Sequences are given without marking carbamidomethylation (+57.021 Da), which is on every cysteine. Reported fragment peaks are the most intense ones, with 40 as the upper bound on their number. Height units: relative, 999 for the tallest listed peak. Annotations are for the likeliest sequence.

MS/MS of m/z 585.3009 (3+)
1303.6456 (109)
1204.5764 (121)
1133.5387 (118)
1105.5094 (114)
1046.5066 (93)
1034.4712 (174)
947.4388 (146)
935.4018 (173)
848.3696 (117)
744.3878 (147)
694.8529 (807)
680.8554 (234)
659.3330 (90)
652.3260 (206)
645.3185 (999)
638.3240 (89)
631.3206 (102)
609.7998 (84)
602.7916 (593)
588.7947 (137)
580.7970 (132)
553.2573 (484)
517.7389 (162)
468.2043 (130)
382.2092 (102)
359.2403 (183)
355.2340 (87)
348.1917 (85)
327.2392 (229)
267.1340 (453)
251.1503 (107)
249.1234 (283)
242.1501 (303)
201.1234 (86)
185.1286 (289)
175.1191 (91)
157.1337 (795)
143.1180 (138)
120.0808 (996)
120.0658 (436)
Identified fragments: 645.32: b12^2; 120.08: imm(F); 694.85: b13^2; 157.13: a2; 267.13: y2; 120.07: y1; 242.15: b3; 185.13: b2; 249.12: y2-18; 327.24: a4; 744.39: b14^2; 580.80: b11^2; 355.23: b4; 201.12: int(IS); 348.19: y3-18
Top hit: ALGISPFHEHAEVVFT (prob. 99%)
PTMs: none
Molecular formula: C82H120N20O23
Precursor mass error: -1.5 ppm
Matched intensity: 60%
Bond coverage: 8 of 15
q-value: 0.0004
Source protein: Transthyretin (TTR, P02766)
Residues: 101-116
Peptide ends: one end was not made by the enzyme
Stretches of unproven order: A1-L2, S5-A11

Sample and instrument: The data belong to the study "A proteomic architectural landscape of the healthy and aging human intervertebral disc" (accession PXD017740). Origin (species): Homo sapiens. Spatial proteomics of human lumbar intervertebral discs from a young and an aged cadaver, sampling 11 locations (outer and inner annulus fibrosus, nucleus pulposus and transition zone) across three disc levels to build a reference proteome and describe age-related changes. Sample details: material: intervertebral disc; extract: 4M guanidine hydrochloride extract, tryptic peptides; fraction: high pH reversed-phase fraction 2. Digested with trypsin. Fragmentation: HCD; instrument: Orbitrap Fusion Lumos.